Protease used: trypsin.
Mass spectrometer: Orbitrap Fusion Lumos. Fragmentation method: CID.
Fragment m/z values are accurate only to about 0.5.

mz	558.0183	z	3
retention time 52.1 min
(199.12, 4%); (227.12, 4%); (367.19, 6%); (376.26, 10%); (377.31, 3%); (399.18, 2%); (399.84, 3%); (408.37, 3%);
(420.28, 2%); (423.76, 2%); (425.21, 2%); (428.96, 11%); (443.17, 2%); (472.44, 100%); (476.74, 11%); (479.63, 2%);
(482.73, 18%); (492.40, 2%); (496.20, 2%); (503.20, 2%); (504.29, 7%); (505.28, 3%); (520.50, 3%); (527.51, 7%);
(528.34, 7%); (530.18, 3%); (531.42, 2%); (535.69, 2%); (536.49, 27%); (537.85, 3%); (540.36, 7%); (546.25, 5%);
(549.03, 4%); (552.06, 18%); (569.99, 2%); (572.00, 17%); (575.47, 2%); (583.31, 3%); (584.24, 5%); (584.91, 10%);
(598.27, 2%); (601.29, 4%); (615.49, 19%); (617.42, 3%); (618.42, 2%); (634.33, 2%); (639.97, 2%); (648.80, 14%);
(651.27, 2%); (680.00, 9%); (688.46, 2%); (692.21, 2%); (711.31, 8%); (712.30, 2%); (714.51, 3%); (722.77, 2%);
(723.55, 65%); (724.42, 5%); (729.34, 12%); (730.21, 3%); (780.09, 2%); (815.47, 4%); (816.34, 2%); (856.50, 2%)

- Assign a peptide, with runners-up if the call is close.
    LLSESAQPLK[TMT6plex]K[TMT6plex], 99%

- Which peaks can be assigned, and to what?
  - y1, 376.26
- y4(2+), 472.44
- y5(2+), 536.49
- y6(2+), 572.00
- y7(2+), 615.49
- y8(2+), 680.00
- y9(2+), 723.55
- y9(3+), 482.73
- y10(2+), 780.09
- b2, 227.12
- b4, 443.17
- b5, 530.18
- b6, 601.29
- b7, 729.34
- b10(2+), 648.80
- b6-18, 583.31
- a2, 199.12
- parent-18(3+), 552.06
- y1 M+1, 377.31
- b7 M+1, 730.21

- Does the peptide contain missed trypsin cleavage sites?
  1 missed, following K10.